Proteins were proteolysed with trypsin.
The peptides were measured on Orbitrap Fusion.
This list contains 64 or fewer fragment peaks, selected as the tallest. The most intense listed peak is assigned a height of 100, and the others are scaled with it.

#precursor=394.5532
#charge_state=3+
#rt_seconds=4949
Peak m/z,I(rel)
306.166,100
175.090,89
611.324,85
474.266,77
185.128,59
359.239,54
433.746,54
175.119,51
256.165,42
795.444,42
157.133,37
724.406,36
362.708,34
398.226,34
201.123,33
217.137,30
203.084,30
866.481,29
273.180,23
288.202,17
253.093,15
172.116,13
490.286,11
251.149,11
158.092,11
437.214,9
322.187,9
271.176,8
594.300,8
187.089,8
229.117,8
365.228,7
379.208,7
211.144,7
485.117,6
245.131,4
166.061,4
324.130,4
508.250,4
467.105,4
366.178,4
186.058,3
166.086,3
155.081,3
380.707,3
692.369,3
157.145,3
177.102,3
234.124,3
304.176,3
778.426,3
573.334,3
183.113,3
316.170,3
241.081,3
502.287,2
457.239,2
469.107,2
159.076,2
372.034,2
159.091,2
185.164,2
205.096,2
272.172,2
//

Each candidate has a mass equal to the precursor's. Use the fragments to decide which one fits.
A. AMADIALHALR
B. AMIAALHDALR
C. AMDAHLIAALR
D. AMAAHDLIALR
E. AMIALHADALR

(B)
Matching b and y ions: 5 for A, 15 for B, 5 for C, 5 for D and 11 for E.

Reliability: 99%
Peak assignments: internal-IA-CO 157.133 | y1-NH3 158.092 | a2 175.090 | y1 175.119 | internal-IA 185.128 | b2 203.084 | internal-MI-CO 217.137 | internal-MI 245.131 | internal-LH 251.149 | internal-HD 253.093 | internal-IAA 256.165 | y2-NH3 271.176 | y2 288.202 | y5²⁺ 306.166 | b3 316.170 | internal-ALH 322.187 | internal-HDA 324.130 | y3 359.239 | y6²⁺ 362.708 | internal-LHD 366.178 | y7²⁺ 398.226 | y8²⁺ 433.746 | internal-ALHD 437.214 | y4-NH3 457.239 | y4 474.266 | y9²⁺ 490.286 | y5-NH3 594.300 | y5 611.324 | y6 724.406 | y7-NH3 778.426 | y7 795.444 | y8 866.481